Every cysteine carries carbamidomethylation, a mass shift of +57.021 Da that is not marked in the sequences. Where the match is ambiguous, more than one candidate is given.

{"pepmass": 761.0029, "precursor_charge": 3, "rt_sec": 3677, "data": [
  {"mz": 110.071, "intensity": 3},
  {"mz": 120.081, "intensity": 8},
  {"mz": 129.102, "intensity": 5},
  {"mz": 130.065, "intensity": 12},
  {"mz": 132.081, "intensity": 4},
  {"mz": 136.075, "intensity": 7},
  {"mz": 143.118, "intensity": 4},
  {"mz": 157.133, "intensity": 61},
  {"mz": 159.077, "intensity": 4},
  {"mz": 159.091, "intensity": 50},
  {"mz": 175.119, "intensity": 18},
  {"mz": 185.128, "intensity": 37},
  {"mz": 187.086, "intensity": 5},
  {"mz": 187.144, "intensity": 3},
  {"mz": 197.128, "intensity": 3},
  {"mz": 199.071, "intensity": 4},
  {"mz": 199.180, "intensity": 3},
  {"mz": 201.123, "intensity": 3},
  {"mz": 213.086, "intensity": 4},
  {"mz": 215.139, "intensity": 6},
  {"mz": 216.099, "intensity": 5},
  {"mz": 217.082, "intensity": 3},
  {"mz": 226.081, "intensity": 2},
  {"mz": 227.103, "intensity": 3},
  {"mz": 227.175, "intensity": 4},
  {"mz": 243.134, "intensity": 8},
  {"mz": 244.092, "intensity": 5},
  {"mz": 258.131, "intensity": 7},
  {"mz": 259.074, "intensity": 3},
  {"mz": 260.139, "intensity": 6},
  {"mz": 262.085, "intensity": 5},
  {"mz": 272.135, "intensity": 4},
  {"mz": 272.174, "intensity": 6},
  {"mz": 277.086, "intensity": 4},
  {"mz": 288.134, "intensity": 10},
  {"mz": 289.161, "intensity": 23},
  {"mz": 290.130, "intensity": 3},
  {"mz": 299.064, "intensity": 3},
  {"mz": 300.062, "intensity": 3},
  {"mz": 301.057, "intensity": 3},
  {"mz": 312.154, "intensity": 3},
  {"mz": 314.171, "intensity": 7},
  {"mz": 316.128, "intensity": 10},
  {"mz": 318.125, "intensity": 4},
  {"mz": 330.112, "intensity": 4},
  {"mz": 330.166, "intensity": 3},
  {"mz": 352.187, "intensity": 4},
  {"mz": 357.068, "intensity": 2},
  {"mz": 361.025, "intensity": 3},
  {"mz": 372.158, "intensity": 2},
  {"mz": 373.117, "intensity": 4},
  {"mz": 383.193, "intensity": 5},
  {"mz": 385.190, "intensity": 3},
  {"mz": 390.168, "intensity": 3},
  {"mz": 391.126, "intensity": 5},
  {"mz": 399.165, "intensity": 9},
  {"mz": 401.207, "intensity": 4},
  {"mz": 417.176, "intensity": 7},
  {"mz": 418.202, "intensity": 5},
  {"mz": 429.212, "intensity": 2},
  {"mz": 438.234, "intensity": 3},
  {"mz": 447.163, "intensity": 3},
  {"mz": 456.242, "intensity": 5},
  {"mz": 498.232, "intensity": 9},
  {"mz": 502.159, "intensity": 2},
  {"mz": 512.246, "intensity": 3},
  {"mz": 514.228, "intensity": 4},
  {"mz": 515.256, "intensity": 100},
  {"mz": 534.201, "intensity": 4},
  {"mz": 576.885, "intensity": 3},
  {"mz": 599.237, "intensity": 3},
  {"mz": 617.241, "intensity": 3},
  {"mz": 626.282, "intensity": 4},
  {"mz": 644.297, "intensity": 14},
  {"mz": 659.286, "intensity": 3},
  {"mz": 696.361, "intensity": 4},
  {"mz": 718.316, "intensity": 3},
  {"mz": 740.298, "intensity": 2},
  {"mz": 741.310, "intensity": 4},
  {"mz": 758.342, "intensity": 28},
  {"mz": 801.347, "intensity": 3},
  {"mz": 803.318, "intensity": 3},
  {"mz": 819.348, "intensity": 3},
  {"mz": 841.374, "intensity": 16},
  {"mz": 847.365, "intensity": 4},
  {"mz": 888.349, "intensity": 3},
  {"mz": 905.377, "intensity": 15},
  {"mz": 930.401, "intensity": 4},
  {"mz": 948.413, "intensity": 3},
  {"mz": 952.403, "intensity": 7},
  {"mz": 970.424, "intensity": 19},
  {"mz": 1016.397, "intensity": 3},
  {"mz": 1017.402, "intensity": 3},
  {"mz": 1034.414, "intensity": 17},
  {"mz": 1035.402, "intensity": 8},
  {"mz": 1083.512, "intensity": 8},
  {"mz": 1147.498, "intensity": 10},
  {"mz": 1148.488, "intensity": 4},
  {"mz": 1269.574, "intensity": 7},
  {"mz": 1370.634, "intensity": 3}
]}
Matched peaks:
m/z 515.26: y4
m/z 157.13: a2
m/z 159.09: immonium W
m/z 185.13: b2
m/z 758.34: y6
m/z 289.16: y2
m/z 970.42: y8-CH4SO
m/z 175.12: y1
m/z 1034.41: y8
m/z 841.37: y7-CH4SO
m/z 905.38: y7
m/z 644.30: y5
m/z 316.13: int WE
m/z 1147.50: y9
m/z 288.13: int TW
m/z 498.23: y4-NH3
m/z 399.17: int WET-H2O
m/z 1083.51: y9-CH4SO
m/z 243.13: int LE
m/z 417.18: int WET
m/z 258.13: y4^2+
m/z 314.17: b3
m/z 260.14: int TW-CO
m/z 215.14: int LE-CO
m/z 216.10: int NE-CO
m/z 383.19: b4-H2O
m/z 418.20: y3
m/z 244.09: int NE
m/z 262.09: int M(+15.99)N
m/z 391.13: int EM(+15.99)N
m/z 318.13: int MW
m/z 373.12: int EM(+15.99)N-H2O
m/z 534.20: int ESMW
m/z 741.31: y6-NH3
m/z 199.07: int ES-H2O
m/z 514.23: b5-H2O
m/z 401.21: b4
m/z 626.28: y5-H2O
m/z 930.40: b8-H2O
m/z 847.37: b7
m/z 277.09: int EM(+15.99)
m/z 272.14: y2-NH3
m/z 888.35: y7-NH3
m/z 259.07: int EM(+15.99)-H2O
m/z 217.08: int ES
m/z 718.32: b6
m/z 290.13: int MW-CO
m/z 1017.40: y8-NH3
m/z 1370.63: y11-CH4SO
m/z 330.17: int LES
m/z 227.10: int EP
m/z 312.15: int LES-H2O
m/z 1016.40: y8-H2O
m/z 390.17: int LEM(+15.99)
m/z 948.41: b8
m/z 226.08: int NE-H2O
m/z 372.16: int LEM(+15.99)-H2O
m/z 429.21: int WLE
Suggested sequence: ALESMWETWLEM(+15.99)NEPENR
Confidence: 0.99
Mods: oxidation on M12; Elemental formula: C98H145N25O34S2; Calculated mass: 2279.9827 Da; Matched intensity: 78%; Bond coverage: 15 of 17; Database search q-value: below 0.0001; Observed mass: 2279.987 Da

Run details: Protease for the digest: trypsin. The spectra come from Q Exactive, and fragmentation was by HCD.